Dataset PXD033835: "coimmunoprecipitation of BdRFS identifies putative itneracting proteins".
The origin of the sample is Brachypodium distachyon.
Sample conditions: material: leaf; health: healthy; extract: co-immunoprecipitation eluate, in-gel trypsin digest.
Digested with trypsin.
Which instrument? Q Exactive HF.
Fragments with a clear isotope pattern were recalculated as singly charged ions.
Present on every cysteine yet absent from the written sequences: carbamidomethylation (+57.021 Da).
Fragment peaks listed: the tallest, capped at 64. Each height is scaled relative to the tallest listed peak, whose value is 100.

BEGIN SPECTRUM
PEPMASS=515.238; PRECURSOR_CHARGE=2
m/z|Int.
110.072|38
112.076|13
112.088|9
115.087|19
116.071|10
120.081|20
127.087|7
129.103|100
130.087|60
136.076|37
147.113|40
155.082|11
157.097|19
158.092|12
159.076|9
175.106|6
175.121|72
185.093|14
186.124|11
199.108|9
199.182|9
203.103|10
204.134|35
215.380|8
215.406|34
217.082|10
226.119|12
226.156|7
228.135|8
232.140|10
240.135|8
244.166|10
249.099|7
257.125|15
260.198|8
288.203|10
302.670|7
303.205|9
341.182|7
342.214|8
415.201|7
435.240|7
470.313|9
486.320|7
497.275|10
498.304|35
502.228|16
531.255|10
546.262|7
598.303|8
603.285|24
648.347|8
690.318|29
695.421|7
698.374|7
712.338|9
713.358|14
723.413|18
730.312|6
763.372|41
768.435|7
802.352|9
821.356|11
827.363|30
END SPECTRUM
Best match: TTDNYM[Oxidation]IR
Probability correct: 0.70
Alternative assignments: TTDNYM[Oxidation]LR 0.30
Peaks accounted for (first sequence): 112.088 R-NH3 immonium | 136.076 Y immonium | 158.092 y1-NH3 | 175.106 a2 | 175.121 y1 | 185.093 b2-H2O | 203.103 b2 | 288.203 y2 | 435.240 y3 | 598.303 y4 | 648.347 y5-CH4SO | 712.338 y5 | 763.372 y6-CH4SO | 827.363 y6